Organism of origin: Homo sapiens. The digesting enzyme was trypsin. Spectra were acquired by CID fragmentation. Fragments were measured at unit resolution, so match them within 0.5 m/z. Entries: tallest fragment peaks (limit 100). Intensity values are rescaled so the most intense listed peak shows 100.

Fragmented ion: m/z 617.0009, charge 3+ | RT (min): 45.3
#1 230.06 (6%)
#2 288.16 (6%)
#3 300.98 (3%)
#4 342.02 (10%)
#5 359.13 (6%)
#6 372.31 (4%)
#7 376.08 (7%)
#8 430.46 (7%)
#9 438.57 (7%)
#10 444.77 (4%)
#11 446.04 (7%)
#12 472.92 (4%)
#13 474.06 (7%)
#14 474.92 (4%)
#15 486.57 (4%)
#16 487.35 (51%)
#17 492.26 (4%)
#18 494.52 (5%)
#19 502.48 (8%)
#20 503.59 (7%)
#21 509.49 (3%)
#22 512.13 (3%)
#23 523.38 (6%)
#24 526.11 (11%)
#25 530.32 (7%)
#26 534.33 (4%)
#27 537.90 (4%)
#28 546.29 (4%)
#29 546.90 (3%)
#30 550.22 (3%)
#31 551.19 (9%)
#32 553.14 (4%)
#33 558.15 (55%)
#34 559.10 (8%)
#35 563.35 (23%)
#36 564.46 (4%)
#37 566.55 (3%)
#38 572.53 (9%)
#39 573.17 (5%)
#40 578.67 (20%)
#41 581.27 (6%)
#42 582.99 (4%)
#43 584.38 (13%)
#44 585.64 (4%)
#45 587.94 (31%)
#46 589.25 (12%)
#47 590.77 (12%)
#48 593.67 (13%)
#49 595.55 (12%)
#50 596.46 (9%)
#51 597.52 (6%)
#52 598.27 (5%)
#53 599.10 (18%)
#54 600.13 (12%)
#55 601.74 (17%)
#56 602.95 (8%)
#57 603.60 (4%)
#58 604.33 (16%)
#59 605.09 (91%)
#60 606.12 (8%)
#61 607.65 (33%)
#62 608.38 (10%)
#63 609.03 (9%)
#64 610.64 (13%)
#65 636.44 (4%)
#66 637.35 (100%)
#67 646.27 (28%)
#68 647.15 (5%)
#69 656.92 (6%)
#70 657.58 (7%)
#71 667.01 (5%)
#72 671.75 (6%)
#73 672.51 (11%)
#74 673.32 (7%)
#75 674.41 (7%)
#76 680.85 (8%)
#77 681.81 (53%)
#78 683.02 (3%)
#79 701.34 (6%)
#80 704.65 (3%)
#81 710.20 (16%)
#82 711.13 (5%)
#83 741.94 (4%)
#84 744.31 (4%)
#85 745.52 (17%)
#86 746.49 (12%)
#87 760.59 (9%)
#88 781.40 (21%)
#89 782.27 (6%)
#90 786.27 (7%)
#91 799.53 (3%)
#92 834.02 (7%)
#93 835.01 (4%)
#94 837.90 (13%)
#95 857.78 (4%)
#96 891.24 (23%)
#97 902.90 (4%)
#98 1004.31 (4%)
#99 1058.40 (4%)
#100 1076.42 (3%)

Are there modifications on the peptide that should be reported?
Yes, namely a TMT 6/10/11-plex tag on the N-terminus.

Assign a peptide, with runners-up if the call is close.
  [TMT6plex]-ELSSTEAGSTVAGAALR (high, 99%)

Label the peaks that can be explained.
- y2, 288.16
- y6, 558.15
- b8, 1004.31
- b12++, 681.81
- b13++, 710.20
- b15++, 781.40
- b16++, 837.90
- b10-H2O++, 587.94
- y5 or y11++, 487.35
- b4 or b11++, 646.27
- y6 M+1, 559.10

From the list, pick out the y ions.
y2 and y6.

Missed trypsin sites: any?
No missed sites.

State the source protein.
FK506-binding protein 15 (FKBP15, Q5T1M5), residues 1137 to 1153.